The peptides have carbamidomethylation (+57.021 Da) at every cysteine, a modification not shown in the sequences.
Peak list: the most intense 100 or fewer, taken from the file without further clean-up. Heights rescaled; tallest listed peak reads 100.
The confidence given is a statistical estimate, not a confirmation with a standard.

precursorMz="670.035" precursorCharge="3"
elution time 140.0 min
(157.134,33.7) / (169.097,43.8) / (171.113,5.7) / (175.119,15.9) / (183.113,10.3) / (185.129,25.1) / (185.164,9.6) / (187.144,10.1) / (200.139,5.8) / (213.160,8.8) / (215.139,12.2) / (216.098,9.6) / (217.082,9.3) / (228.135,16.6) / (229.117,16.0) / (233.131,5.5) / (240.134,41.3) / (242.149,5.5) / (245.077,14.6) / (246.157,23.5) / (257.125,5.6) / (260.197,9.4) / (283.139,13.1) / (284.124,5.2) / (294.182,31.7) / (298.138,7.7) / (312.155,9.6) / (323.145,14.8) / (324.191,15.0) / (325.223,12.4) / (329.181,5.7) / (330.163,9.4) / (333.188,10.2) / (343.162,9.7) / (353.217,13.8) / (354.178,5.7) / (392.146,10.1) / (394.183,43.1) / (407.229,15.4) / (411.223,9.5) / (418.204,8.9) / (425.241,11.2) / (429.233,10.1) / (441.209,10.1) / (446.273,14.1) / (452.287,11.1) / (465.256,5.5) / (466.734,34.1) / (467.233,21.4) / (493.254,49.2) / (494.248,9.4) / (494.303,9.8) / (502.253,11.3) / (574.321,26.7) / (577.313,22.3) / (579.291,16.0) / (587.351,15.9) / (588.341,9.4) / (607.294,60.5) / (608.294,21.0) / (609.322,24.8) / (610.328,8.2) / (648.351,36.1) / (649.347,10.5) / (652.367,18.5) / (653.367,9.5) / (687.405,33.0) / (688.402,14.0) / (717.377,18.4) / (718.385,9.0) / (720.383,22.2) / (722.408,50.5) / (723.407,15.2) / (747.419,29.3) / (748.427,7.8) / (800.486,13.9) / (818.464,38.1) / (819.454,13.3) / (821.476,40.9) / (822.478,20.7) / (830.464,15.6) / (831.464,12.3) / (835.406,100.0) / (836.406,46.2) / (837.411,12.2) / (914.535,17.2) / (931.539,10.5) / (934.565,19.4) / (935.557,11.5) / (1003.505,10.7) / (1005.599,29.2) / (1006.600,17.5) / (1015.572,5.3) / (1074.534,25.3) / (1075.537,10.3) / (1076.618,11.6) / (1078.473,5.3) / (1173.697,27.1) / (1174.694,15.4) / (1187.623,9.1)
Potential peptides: {"HGQAVNLDPAALVLDTVFK": "99%"}
Modified residues: none
Molecular formula: C91H146N24O27
Calculated monoisotopic mass: 2007.0789 Da
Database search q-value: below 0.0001
Species: Ruegeria pomeroyi
Precursor neutral mass: 2007.083 Da
Stretches of unproven order: H1-Q3, T16-V17, F18-K19
Assignments: internal-AL-CO at 157.134, internal-PA at 169.097, internal-AV at 171.113, internal-AL at 185.129, internal-LV-CO at 185.164, internal-NL-CO at 200.139, internal-LV at 213.160, internal-DT at 217.082, internal-NL at 228.135, internal-LD at 229.117, internal-PAA at 240.134, internal-GQA at 257.125, internal-DPA at 284.124, y2 at 294.182, b3 at 323.145, internal-NLD at 343.162, internal-PAAL at 353.217, b4 at 394.183, b8 2+ at 418.204, internal-VLDT at 429.233, internal-PAALV at 452.287, a5 at 465.256, b9 2+ at 466.734, b9 2+ iso1 at 467.233, b5 at 493.254, y4 at 494.303, b10 2+ at 502.253, y11 2+ at 587.351, b6 at 607.294, b6 iso1 at 608.294, y5 at 609.322, y5 iso1 at 610.328, b7 at 720.383, y6 at 722.408, y6 iso1 at 723.407, y7 at 821.476, y7 iso1 at 822.478, b8 at 835.406, b8 iso1 at 836.406, b8 iso2 at 837.411, y8 at 934.565, b10 at 1003.505, y9 at 1005.599, y9 iso1 at 1006.600, b11 at 1074.534, b11 iso1 at 1075.537, y10 at 1076.618, y11 at 1173.697, y11 iso1 at 1174.694, b12 at 1187.623

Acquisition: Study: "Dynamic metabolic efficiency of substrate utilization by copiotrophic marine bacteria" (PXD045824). The study's record names Alteromonas macleodii and Ruegeria pomeroyi DSS-3. Sample conditions: strain: DSS-3; material: cells; medium: acetate. The peptides come from proteins digested with trypsin. Instrument | Orbitrap Fusion.